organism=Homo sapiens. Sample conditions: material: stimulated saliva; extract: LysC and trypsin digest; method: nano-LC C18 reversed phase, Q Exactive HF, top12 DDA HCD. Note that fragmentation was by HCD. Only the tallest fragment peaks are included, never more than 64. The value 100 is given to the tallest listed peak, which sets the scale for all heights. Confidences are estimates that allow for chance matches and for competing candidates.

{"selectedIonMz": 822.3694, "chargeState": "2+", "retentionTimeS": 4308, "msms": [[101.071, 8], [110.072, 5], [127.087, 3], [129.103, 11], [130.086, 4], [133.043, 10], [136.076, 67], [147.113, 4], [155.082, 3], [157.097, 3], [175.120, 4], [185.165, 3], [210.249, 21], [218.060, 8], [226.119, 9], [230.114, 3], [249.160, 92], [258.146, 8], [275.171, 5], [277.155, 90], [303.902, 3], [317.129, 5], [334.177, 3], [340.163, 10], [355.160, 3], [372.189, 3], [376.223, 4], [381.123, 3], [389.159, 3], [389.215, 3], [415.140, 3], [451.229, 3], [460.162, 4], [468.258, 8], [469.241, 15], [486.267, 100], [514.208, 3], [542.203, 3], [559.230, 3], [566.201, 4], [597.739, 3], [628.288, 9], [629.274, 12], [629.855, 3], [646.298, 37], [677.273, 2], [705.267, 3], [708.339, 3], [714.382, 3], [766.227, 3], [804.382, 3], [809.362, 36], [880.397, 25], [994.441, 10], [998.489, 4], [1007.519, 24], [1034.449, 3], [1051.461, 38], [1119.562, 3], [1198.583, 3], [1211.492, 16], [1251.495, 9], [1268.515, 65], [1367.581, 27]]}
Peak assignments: {"immonium Q": 101.07, "y1-18": 129.10, "y1-17": 130.09, "immonium C(cam)": 133.04, "immonium Y": 136.08, "y1": 147.11, "int(VG)": 157.10, "int(GC(+57.02))": 218.06, "a2": 249.16, "y2-17": 258.15, "y2": 275.17, "b2": 277.16, "int(VGC(+57.02))": 317.13, "int(PNQ)": 340.16, "y3-17": 372.19, "b3": 376.22, "y3": 389.22, "y4-18": 468.26, "y4-17": 469.24, "y4": 486.27, "y10-17^2+": 597.74, "y5-17": 629.27, "y5": 646.30, "y6": 809.36, "y7": 880.40, "y8": 994.44, "y9": 1051.46, "y10": 1211.49, "y11-17": 1251.50, "y11": 1268.52, "y12": 1367.58}
Putative IDs:
* YLVGC(+57.02)GNAYC(+57.02)PNQK (confidence 0.99)
Formula: C70H106N20O22S2 | Precursor mass error: +0.6 ppm | Explained intensity: 83% | Bond coverage: 12 of 13 | Source protein: Cysteine-rich secretory protein 3 (CRISP3, P54108) | Residues: 148-161 | Organism: Homo sapiens